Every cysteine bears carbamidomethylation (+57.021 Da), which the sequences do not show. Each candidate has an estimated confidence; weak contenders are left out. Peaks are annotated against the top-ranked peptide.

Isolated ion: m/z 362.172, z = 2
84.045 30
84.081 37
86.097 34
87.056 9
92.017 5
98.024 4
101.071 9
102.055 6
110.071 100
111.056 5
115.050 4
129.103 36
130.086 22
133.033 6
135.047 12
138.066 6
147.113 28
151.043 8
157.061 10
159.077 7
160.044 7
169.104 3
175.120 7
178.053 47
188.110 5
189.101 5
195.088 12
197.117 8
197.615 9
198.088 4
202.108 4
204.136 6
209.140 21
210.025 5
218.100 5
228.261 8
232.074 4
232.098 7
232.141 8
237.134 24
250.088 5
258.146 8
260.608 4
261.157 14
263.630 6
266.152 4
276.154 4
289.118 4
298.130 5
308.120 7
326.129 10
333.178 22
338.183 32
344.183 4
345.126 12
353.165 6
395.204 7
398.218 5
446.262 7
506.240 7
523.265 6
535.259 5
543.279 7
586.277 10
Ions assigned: y1 +K 147.113 | y2 +G 204.136 | y3 +G 261.157 | y4 +H 398.218 | y6 +GM 586.277 | b2 +HG 195.088 | b3 +M 326.129 | b4++ +H 232.098 | b5++ +G 260.608 | b6++ +G 289.118 | y1-H2O 129.103 | y1-NH3 130.086 | b3-H2O 308.120 | a3 298.130 | precursor-H2O++ 353.165 | K-NH3 immonium 84.081 | H immonium 110.071
ID: HGMHGGK
Estimated probability: 0.98
Formula: C29H46N12O8S | Calculated monoisotopic mass: 722.3282 Da | Cleavages seen: 6 of 6 | Protein: Apolipophorins (LOC112453878, A0A6J1PMU0) | Order not fixed by the main ion series: none

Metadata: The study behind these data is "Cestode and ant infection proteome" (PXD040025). The sample under study is from Temnothorax nylanderi. Protein digestion was performed with trypsin. Instrument: Q Exactive HF; fragmentation: HCD.